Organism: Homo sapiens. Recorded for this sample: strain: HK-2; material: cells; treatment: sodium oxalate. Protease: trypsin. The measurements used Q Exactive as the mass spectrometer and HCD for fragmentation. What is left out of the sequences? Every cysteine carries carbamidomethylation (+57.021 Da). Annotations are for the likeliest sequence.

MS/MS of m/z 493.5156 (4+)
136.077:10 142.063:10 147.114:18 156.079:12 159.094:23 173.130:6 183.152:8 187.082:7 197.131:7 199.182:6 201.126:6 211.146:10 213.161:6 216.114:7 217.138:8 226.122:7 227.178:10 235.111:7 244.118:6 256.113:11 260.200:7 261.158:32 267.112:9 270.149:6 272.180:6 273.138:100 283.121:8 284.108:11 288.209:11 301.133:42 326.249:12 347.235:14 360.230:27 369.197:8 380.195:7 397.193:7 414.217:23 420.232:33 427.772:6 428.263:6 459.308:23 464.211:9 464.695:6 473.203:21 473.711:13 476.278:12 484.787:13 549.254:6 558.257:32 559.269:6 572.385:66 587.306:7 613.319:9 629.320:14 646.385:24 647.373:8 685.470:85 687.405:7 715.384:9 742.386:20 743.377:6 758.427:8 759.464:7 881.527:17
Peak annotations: y1 +K 147.114, y2 +L 260.200, y3 +S 347.235, y6 +GEI 646.385, y7 +L 759.464, b2 +EH 267.112, b7²⁺ 473.203, b9²⁺ +IG 558.257, b7-NH3²⁺ 464.695, b9-H2O²⁺ 549.254
Candidate sequences:
1) EHHEHFQIGPLGEISLK (0.90)
PTMs: none
Molecular formula: C89H135N25O26
Monoisotopic mass: 1970.0010 Da
Share of listed intensity explained: 15%
Bonds covered: 8 of 16
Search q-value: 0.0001
Protein: Protocadherin Fat 1 (FAT1, Q14517)
Residues the ladder does not order: E1-H2, H3-Q7, I8-G9, G12-I14